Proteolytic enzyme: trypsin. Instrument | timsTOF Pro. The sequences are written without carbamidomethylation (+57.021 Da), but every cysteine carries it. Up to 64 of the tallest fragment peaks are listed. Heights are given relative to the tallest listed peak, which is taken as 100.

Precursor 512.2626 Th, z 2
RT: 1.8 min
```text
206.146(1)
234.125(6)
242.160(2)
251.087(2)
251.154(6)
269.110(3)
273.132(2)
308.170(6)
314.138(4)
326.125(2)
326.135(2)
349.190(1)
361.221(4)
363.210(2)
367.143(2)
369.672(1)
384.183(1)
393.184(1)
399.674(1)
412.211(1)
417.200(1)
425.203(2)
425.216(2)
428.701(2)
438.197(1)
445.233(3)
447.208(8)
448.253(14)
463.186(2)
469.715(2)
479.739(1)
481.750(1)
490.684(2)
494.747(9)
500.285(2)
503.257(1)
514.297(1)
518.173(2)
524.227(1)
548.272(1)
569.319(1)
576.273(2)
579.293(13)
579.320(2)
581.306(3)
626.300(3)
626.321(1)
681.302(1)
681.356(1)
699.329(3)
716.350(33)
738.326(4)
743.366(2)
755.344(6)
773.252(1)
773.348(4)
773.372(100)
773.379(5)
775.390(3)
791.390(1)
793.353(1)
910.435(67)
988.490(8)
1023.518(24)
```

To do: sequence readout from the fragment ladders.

Precursor m/z 512.2626, charge 2+, neutral mass 1022.511 Da.

Reading the y ions from the C-terminus, with water plus a proton (19.018) as the start:
y(n) 361.221: +342.203 = a stretch of undetermined residues
y(n) 448.253: +87.032 = S
y(n) 579.293: +131.040 = M
y(n) 716.350: +137.057 = H
y(n) 773.372: +57.022 = G
y(n) 910.435: +137.063 = H
From the last y ion to the whole peptide (MH+): 113.08 = L/I

b ladder (N-terminus first), start = proton (1.007):
b2 251.154: +250.147 = maybe H + L/I; order not shown
b3 308.170: +57.016 = G
b4 445.233: +137.063 = H
b5 576.273: +131.040 = M

That gives LHGHMS[342.203 Da]; these steps do not settle the rest. Leu and Ile weigh the same, so both are written L.

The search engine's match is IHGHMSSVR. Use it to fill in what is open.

The gap of 342.203 is SVR, calculated 342.202.
The whole peptide comes to 1022.508 Da, against 1022.511 measured.

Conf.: confident
What each peak is:
773.372 → y7
910.435 → y8
716.350 → y6
1023.518 → parent
448.253 → y4
579.293 → y5
447.208 → y8-NH3²⁺
308.170 → b3
251.154 → b2
361.221 → y3
269.110 → HM internal
699.329 → y6-NH3
445.233 → b4
576.273 → b5
463.186 → HGHM internal
425.203 → b8²⁺
503.257 → parent-H2O²⁺